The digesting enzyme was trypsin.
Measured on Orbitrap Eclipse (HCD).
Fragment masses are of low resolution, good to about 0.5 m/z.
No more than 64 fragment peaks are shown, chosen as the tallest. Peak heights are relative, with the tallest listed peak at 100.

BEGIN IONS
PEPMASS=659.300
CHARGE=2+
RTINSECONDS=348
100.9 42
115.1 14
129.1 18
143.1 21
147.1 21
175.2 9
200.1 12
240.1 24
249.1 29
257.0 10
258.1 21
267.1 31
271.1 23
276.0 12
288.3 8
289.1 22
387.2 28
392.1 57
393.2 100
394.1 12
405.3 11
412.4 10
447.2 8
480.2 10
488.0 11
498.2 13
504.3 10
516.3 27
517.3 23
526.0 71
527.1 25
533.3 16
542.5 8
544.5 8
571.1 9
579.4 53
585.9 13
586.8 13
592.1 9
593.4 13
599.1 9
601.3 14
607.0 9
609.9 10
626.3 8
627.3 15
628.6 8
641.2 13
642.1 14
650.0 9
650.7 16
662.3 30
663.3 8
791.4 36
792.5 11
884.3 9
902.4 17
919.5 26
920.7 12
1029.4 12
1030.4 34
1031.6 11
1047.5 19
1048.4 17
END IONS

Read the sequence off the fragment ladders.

Precursor (2+) at m/z 659.300: neutral mass 1316.585 Da.

y series, read from the C-terminus, beginning at water plus a proton (19.018):
y1 147.1: +128.1 = K/Q
y2 276.0: +128.9 = E
y3 405.3: +129.3 = E
y4 533.3: +128.0 = K/Q
y5 662.3: +129.0 = E
y6 791.4: +129.1 = E
y7 919.5: +128.1 = K/Q
y8 1047.5: +128.0 = K/Q
End of the y ladder to MH+: 270.1 = perhaps N + R (order unknown)

Start at 1.007 (a proton) and follow the b series from the N-terminus:
b2 143.1: +142.1 = perhaps A + A
b3 271.1: +128.0 = K/Q

From these steps alone: [142.1 Da](K/Q)(K/Q)(K/Q)EE(K/Q)EE(K/Q).

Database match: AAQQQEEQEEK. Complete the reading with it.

AA weighs 142.074, for the gap of 142.1.
Its calculated mass is 1316.584 Da, and the precursor gives 1316.585.

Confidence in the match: secure, 99%
Marked peaks: a2 (115.1) | y1-H2O (129.1) | b2 (143.1) | y1 (147.1) | y2-H2O (258.1) | b3 (271.1) | y2 (276.0) | y3-H2O or y6-H2O++ (387.2) | y3 (405.3) | y4 (533.3) | y9-H2O++ (579.4) | y5 (662.3) | y5 isotope (663.3) | y6 (791.4) | y6 isotope (792.5) | y7-NH3 (902.4) | y7 (919.5) | y8-NH3 (1030.4) | y8 (1047.5)